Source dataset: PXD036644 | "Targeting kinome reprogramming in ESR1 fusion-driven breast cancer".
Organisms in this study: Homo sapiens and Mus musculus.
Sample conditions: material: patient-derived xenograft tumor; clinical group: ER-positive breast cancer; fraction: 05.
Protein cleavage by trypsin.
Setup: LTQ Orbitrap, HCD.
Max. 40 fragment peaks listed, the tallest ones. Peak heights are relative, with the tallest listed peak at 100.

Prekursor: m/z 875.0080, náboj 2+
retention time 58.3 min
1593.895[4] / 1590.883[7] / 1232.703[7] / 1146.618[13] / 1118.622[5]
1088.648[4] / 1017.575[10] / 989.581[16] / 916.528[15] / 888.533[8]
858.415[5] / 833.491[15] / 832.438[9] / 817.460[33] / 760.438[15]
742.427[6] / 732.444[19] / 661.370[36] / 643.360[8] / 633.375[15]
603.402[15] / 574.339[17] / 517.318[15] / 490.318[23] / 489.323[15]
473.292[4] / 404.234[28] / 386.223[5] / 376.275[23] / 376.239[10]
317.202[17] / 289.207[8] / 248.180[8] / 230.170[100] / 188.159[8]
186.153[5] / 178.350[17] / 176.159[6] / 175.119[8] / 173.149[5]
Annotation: tag ion = 230.170, a1 = 289.207, b1 = 317.202, a2 = 376.239, y1 = 376.275, b2-H2O = 386.223, b2 = 404.234, y2-NH3 = 473.292, a3 = 489.323, y2 = 490.318, b3 = 517.318, b4 = 574.339, y3 = 603.402, a5 = 633.375, b5-H2O = 643.360, b5 = 661.370, y4 = 732.444, b6-H2O = 742.427, b6 = 760.438, b7 = 817.460, y5 = 833.491, a8 = 888.533, b8 = 916.528, y7 = 989.581, b9 = 1017.575, y8 = 1088.648, a10 = 1118.622, b10 = 1146.618, y10 = 1232.703
Interpretation: (+229.16)-SSLGSVGVTEINK(+229.16) - 0.99
Theoretical neutral mass: 1748.0086 Da
Precursor mass error: -4.1 ppm
Intensity explained: 86%
From protein: Uncharacterized protein C1orf226 (C1orf226, A1L170)
Location: 72-84
Organism: Homo sapiens
Observed mass: 1748.001 Da
Residues the ladder does not order: none